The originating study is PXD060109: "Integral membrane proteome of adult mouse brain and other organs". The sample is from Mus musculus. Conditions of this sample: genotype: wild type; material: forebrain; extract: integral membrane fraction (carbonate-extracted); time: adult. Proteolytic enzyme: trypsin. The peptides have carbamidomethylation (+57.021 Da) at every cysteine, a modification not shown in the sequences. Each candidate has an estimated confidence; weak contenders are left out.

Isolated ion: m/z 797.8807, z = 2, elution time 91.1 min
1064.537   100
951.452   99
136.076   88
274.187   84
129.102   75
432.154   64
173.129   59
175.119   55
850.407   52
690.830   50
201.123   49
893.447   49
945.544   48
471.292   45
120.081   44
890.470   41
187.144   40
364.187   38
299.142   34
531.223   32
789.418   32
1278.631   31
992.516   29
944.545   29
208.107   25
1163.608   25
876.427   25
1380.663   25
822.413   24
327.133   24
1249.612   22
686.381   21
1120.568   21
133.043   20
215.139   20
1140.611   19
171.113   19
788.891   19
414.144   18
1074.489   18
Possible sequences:
1) (+27.99)-CKDVLTGQEFDVR [moderate, 75%]
2) CK(+27.99)DVLTGQEFDVR [very low, 15%]
The site of the modification is ambiguous.
Protein match: Glycerol-3-phosphate dehydrogenase, mitochondrial (Gpd2, Q64521)
Protein positions: 270-282
Protein's organism: Mus musculus
Peak annotations (top candidate):
175.119 y1
274.187 y2
850.407 y7
951.452 y8
1064.537 y9
1163.608 y10
1278.631 y11
432.154 b3
531.223 b4
414.144 b3-H2O
120.081 imm(F)
133.043 imm(C(cam))